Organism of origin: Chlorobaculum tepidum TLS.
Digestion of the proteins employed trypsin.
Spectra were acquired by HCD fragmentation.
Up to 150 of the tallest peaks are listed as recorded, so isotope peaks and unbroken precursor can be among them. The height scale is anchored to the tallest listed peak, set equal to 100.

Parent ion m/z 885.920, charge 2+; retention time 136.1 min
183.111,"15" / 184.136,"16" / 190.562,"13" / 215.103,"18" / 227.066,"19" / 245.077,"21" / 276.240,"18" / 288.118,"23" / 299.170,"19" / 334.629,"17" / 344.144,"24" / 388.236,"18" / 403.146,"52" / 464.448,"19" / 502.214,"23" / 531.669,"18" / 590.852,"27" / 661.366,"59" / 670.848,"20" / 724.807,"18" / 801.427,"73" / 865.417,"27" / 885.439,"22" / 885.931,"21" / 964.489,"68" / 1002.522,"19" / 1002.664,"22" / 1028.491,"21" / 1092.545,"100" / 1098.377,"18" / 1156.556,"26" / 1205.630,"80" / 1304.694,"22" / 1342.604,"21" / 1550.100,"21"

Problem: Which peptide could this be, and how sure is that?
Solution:
1) SAEDVLQYGM[+15.9949]PELFR | very strong

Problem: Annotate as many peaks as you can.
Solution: [(288.12, "b_3"), (344.14, "internal EDV"), (403.15, "b_4"), (502.21, "b_5"), (661.37, "y_5"), (801.43, "y_7-CH4SO"), (865.42, "y_7"), (964.49, "y_8-CH4SO"), (1028.49, "y_8"), (1092.55, "y_9-CH4SO"), (1156.56, "y_9"), (1205.63, "y_10-CH4SO"), (1304.69, "y_11-CH4SO")]

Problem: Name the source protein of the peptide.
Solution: N-acetyl-gamma-glutamyl-phosphate reductase (argC, Q8KDE3), residues 123 to 137.

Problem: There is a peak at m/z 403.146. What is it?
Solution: Ion: b_4. m/z: 403.146. Corresponds to the first 4 residues (SAED), charge 1+.

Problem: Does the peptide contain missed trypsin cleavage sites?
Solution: The peptide contains none.